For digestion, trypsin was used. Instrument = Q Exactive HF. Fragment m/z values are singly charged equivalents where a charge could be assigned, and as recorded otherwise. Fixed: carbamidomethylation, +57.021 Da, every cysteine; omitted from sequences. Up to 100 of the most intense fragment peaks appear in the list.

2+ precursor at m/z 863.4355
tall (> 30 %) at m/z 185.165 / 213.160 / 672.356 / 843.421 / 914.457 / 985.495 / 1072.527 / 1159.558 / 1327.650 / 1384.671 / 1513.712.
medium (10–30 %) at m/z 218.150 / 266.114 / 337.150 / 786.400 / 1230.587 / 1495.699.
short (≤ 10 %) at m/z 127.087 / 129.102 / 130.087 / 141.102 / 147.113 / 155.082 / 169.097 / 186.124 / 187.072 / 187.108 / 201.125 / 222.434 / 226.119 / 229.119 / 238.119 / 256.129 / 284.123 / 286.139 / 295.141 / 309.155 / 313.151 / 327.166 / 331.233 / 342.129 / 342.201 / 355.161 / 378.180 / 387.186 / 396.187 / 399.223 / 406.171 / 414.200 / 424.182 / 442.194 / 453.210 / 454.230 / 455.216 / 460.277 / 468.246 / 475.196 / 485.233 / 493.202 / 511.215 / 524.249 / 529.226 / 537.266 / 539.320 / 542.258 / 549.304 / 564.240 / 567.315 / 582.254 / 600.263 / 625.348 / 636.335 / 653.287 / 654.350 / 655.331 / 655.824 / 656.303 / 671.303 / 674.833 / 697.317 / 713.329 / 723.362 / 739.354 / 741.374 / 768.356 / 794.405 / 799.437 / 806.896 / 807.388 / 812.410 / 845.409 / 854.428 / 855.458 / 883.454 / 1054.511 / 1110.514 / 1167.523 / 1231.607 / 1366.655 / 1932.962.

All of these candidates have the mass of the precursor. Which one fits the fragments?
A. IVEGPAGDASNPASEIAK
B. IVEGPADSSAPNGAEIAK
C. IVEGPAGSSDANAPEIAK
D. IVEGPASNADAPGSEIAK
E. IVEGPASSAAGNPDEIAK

Answer E: IVEGPASSAAGNPDEIAK.

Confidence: 0.99
Labelled peaks: 1327.65 is y14+ | 1384.67 is y15+ | 1072.53 is y11+ | 1159.56 is y12+ | 914.46 is y9+ | 843.42 is y8+ | 185.17 is a2+ | 672.36 is y6+ | 1513.71 is y16+ | 985.50 is y10+ | 213.16 is b2+ | 218.15 is y2+ | 1495.70 is y16-H2O+ | 786.40 is y7+ | 266.11 is internal EGP-H2O | 1230.59 is y13+ | 342.20 is b3+ | 355.16 is internal EGPA | 1366.66 is y15-H2O+ | 460.28 is y4+ | 331.23 is y3+ | 1054.51 is b12+ | 399.22 is b4+ | 147.11 is y1+ | 226.12 is internal GPA | 567.32 is b6+ | 155.08 is internal GP | 655.33 is y6-NH3+ | 313.15 is internal GPAS | 654.35 is b7+ | 286.14 is internal VEG | 256.13 is internal PAS | 284.12 is internal EGP | 169.10 is internal PA | 129.10 is y1-H2O+ | 342.13 is internal PDE | 854.43 is precursor-H2O++ | 130.09 is y1-NH3+ | 855.46 is a10+ | 229.12 is internal VE | 636.34 is b7-H2O+ | 414.20 is internal PASSA | 539.32 is a6+ | 455.22 is internal PDEI | 238.12 is internal PAS-H2O | 141.10 is internal PA-CO | 741.37 is b8+ | 806.90 is y17++ | 723.36 is b8-H2O+ | 794.41 is b9-H2O+ | 812.41 is b9+ | 883.45 is b10+ | 549.30 is b6-H2O+ | 127.09 is internal GP-CO | 187.07 is internal EG | 201.13 is y2-NH3+ | 485.23 is internal PASSAA